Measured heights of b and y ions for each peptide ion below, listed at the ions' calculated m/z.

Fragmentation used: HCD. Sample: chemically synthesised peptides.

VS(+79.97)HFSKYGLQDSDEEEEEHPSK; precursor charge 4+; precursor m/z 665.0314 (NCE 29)
147.11	120	y1
234.14	120	y2
234.63	90	y4(2+)
267.07	30	b2
299.15	60	y5(2+)
331.20	999	y3
363.67	60	y6(2+)
428.20	170	y7(2+)
468.26	260	y4
492.72	100	y8(2+)
557.24	110	y9(2+)
597.30	330	y5
614.28	70	b10(2+)
631.27	60	y16(3+)
658.27	100	y11(2+)
673.96	40	y17(3+)
702.97	100	y18(3+)
715.31	100	b12(2+)
715.78	220	y12(2+)
726.34	529	y6
752.00	240	y19(3+)
779.81	150	y13(2+)
797.68	70	y20(3+)
836.35	50	y14(2+)
855.38	509	y7
864.86	110	y15(2+)
946.40	80	y16(2+)
984.43	160	y8

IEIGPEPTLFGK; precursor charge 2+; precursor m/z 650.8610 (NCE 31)
147.11	40	y1
204.13	80	y2
243.13	999	b2
351.20	120	y3
356.22	40	b3
413.24	40	b4
444.74	340	y8(2+)
464.29	60	y4
473.26	110	y9(2+)
510.29	10	b5
529.80	60	y10(2+)
565.33	20	y5
662.39	599	y6
791.43	50	y7
837.44	20	b8
888.48	370	y8
945.50	699	y9
1058.59	360	y10
1187.63	50	y11

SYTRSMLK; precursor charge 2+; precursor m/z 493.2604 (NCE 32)
147.11	749	y1
251.10	110	b2
260.20	210	y2
298.15	30	b5(2+)
352.15	10	b3
363.67	50	b6(2+)
368.21	60	y6(2+)
449.74	110	y7(2+)
478.27	60	y4
508.25	100	b4
595.28	190	b5
634.37	70	y5
726.32	999	b6
735.42	629	y6
839.41	919	b7
898.48	70	y7

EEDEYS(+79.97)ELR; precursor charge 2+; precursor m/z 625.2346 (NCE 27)
175.12	579	y1
259.09	370	b2
288.20	719	y2
374.12	100	b3
417.25	240	y3
496.19	130	y7(2+)
584.24	999	y4
747.31	629	y5
991.38	889	y7